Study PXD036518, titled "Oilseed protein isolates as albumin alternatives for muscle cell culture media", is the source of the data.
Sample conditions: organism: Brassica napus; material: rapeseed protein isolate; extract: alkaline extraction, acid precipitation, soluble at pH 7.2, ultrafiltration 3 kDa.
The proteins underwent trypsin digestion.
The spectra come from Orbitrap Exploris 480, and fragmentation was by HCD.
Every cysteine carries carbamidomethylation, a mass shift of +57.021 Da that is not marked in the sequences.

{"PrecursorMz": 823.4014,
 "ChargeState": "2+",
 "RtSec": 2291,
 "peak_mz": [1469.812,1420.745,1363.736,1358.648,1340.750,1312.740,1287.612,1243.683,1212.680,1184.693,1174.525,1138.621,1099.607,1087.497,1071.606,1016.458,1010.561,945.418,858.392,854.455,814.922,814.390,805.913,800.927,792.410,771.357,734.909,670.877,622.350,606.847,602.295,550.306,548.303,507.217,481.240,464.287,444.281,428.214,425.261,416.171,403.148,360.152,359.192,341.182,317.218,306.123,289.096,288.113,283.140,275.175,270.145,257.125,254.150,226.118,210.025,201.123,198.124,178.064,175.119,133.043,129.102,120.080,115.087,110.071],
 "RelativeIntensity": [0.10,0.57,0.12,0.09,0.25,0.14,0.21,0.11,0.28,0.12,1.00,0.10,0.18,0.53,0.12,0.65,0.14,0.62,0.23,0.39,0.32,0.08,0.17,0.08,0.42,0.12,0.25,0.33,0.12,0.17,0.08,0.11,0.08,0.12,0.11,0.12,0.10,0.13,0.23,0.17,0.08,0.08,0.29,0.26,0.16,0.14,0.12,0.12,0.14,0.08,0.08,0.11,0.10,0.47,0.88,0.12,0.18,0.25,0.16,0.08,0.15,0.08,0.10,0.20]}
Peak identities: Imm-H 110.071, Imm-C(cam) 133.043, y1 175.119, b2 201.123, b3-H2O 270.145, b4-H2O 341.182, b4 359.192, y3 425.261, y6 771.357, parent-H2O++ 814.390, y7 858.392, y8 945.418, y9 1016.458, y10 1087.497, y11 1174.525, y12 1287.612, y13 1358.648
Best match: LSSALSAASSACDHIR
Posterior probability: 99%
PTMs: only the fixed ones | Calculated monoisotopic mass: 1644.7890 Da | Precursor mass error: -0.4 ppm | Matched intensity: 36% | Precursor neutral mass: 1644.788 Da